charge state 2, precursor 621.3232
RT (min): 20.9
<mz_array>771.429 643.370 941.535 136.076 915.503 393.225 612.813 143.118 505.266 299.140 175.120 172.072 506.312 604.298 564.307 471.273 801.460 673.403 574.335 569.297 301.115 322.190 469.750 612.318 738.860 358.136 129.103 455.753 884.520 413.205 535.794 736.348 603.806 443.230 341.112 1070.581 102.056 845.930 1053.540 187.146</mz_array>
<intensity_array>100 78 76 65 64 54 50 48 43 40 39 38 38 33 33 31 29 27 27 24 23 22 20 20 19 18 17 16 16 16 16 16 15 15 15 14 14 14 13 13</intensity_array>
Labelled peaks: 102.06 imm E | 172.07 b2 | 175.12 y1 | 301.12 b3 | 322.19 y2 | 341.11 b4-NH3 | 358.14 b4 | 393.23 y3 | 471.27 y8++ | 506.31 y4 | 535.79 y9++ | 564.31 y10++ | 612.32 parent-H2O++ | 612.81 parent-NH3++ | 643.37 y5 | 736.35 b7 | 771.43 y6 | 884.52 y7 | 941.54 y8 | 1053.54 y9-NH3 | 1070.58 y9
ID: NGEGIQHIAFR [almost certain, 99%]
Mass error: +0.5 ppm
Explained intensity: 57%

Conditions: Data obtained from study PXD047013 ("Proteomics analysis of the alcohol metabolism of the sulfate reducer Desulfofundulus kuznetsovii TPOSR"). The sample material stems from Desulfofundulus sp. TPOSR. Digested with trypsin. Measured on Orbitrap Exploris 480 (HCD).